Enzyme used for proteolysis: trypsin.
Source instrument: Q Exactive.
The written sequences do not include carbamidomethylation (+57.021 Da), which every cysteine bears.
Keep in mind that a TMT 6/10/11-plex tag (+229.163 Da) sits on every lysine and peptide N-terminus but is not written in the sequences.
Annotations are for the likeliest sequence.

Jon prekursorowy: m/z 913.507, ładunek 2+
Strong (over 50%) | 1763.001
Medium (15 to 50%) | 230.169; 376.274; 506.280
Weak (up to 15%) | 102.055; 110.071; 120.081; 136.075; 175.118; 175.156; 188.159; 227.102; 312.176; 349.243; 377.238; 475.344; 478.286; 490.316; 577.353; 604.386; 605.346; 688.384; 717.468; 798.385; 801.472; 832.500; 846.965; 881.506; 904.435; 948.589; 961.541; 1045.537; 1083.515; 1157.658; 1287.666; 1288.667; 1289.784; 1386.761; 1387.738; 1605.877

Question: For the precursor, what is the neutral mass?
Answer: In daltons, 1824.999, from (m/z − 1.00728) × 2.

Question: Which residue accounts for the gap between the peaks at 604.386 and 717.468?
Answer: The separation is 113.082, consistent with leucine or isoleucine (L/I) at residue mass 113.084.

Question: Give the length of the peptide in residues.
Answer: It contains 11 residues.

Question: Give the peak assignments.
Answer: 376.27 [y1], 475.34 [y2], 604.39 [y3], 717.47 [y4], 832.50 [y5], 961.54 [y6], 377.24 [b1], 506.28 [b2], 605.35 [b3], 1157.66 [y8-CH4SO], 688.38 [b4-CH4SO], 801.47 [b5-CH4SO], 1045.54 [b7-CH4SO], 1287.67 [b9-CH4SO], 349.24 [a1], 478.29 [a2], 577.35 [a3], 881.51 [p-CH4SO++], 102.06 [Imm-E], 120.08 [Imm-F], 230.17 [cleaved tag]

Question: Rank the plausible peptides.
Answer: FEVM(+15.99)LEDLEVK
Assignment confidence: 99%

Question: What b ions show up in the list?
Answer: b1, b2 and b3.

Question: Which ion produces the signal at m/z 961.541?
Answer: m/z 961.541 represents y6, namely the last 6 residues (EDLEVK), charge 1+.